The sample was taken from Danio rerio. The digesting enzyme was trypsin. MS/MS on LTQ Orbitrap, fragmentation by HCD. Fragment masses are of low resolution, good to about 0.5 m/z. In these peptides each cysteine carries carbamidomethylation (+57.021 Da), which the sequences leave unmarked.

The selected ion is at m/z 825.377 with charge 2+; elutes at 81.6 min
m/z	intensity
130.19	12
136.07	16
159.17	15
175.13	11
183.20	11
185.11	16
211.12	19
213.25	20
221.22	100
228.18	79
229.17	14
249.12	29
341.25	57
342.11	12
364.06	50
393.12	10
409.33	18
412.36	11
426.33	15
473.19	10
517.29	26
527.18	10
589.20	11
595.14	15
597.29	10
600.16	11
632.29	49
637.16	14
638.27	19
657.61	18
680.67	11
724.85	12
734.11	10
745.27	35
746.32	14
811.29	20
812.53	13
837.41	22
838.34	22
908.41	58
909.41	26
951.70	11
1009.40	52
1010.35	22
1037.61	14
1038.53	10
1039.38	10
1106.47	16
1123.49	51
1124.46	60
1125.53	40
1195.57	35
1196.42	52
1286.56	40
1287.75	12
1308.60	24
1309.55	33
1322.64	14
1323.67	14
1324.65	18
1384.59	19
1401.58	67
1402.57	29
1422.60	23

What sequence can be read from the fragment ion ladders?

For precursor m/z 825.377 and charge 2+: neutral mass 1648.739 Da.

y ladder (C-terminus first), start = water + proton (19.018):
y1 175.13: +156.11 = R
y(n) 517.29: +342.16 = tentatively R + W, order unknown
y(n) 632.29: +115.00 = D
y(n) 745.27: +112.98 = L/I
y(n) 908.41: +163.14 = Y
y(n) 1009.40: +100.99 = T
y(n) 1123.49: +114.09 = N
y(n) 1286.56: +163.07 = Y
y(n) 1401.58: +115.02 = D
From the last y ion to the intact peptide (MH+): 248.17 = tentatively F + T, or M(+15.99) + T, order unknown

Here is the b series, read from the N-terminus and starting from a proton (1.007):
b2 249.12: +248.11 = tentatively F + T, or M(+15.99) + T, order unknown
b3 364.06: +114.94 = D
b4 527.18: +163.12 = Y

Reading, N- to C-terminus: [248.11]DYNTYLD[342.16]R (unresolved stretches are given as masses). Read L as L or I.

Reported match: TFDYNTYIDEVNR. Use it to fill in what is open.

248.11 = TF (calculated 248.116)
342.16 = EVN (calculated 342.154)
Calculated mass 1648.737 Da; observed 1648.739 Da.

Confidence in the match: 0.99
Peak annotations: 175.13 -> y1, 517.29 -> y4, 632.29 -> y5, 745.27 -> y6, 908.41 -> y7, 1009.40 -> y8, 1123.49 -> y9, 1286.56 -> y10, 1401.58 -> y11, 249.12 -> b2, 364.06 -> b3, 527.18 -> b4, 1106.47 -> y9-NH3, 1384.59 -> y11-NH3, 221.22 -> a2, 136.07 -> Y immonium, 746.32 -> y6 isotope, 909.41 -> y7 isotope, 1010.35 -> y8 isotope, 1287.75 -> y10 isotope, 1402.57 -> y11 isotope